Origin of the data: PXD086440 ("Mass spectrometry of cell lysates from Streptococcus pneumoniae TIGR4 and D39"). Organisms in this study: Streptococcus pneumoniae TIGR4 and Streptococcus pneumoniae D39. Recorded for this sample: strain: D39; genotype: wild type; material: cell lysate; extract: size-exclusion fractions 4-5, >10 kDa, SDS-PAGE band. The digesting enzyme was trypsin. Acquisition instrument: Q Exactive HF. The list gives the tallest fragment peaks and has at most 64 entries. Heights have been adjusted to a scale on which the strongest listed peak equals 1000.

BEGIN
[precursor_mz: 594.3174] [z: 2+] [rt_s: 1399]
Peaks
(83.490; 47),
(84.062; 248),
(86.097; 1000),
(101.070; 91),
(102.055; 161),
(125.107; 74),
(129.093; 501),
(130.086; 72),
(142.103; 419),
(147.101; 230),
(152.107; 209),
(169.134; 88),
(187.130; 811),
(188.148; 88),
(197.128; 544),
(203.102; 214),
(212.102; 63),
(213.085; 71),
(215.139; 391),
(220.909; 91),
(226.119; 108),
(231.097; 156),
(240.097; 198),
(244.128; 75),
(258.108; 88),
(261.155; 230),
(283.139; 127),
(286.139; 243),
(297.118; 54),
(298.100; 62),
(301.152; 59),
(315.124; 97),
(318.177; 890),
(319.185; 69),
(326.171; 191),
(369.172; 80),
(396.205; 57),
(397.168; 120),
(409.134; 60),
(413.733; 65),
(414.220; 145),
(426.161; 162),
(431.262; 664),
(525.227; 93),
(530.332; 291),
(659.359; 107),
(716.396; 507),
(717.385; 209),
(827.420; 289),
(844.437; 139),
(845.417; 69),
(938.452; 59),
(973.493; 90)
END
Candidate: LTEQGEVIGNK
Probability correct: 99%
Mods: none
Chemical formula: C50H86N14O19
Theoretical neutral mass: 1186.6194 Da
Bond coverage: 6 of 10
Source protein: Phosphoenolpyruvate carboxylase (ppc, Q04KL8)
Location: 625-635
Precursor neutral mass: 1186.620 Da
Order not shown by the fragments: L1-T2, E3-Q4, G5-E6, N10-K11
Matched peaks:
86.097	Imm-L/I
318.177	y3
431.262	y4
197.128	b2-H2O
716.396	y7
215.139	b2
530.332	y5
827.420	y8-NH3
286.139	int(GEV)
261.155	y2
203.102	int(TE-CO)
240.097	int(EQ-H2O)
326.171	b3-H2O
102.055	Imm-E
231.097	int(TE)
414.220	y8-NH3^2
101.070	Imm-Q
973.493	y9
258.108	int(EQ)
244.128	y2-NH3
130.086	y1-NH3
301.152	y3-NH3